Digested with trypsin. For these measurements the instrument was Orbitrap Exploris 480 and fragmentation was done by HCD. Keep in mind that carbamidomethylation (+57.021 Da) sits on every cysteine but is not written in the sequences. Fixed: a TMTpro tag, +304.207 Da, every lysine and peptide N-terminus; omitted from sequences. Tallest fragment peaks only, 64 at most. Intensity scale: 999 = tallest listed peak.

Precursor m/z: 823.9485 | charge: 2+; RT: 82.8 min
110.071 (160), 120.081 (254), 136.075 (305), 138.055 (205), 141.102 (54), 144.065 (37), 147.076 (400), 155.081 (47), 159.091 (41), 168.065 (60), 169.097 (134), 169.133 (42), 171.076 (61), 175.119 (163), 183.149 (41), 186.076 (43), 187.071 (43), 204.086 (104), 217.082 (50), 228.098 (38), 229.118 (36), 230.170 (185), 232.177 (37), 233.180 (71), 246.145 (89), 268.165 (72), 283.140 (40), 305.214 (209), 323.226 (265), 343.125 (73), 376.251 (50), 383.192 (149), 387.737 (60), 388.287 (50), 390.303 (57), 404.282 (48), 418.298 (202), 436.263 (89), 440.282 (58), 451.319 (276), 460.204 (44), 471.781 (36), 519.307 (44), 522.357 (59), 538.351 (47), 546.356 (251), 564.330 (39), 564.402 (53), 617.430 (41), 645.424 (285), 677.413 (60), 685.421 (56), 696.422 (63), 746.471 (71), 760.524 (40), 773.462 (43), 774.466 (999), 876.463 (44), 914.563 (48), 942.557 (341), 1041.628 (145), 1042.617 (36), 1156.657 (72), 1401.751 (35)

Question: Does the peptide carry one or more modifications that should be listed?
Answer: None.

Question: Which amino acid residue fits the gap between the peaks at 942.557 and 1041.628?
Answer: The residue matching the gap of 99.071 is valine (V), residue mass 99.068.

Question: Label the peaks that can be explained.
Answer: 141.10 PA-CO internal, 147.08 y1, 169.10 PA internal, 217.08 DT internal, 229.12 y2-NH3, 246.15 y2, 268.17 PAV internal, 305.21 tag ion, 383.19 PAVD internal, 390.30 a1, 418.30 b1, 546.36 b2, 617.43 a3, 645.42 b3, 746.47 a4, 774.47 b4, 914.56 a6, 942.56 b6, 1041.63 b7, 1156.66 b8, 1401.75 b11

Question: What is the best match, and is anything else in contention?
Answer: LQVEPAVDTSGVQ, 0.99

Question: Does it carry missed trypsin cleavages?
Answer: It has none.

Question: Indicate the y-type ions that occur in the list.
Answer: y1 and y2.

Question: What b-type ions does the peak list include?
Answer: b1, b2, b3, b4, b6, b7, b8 and b11.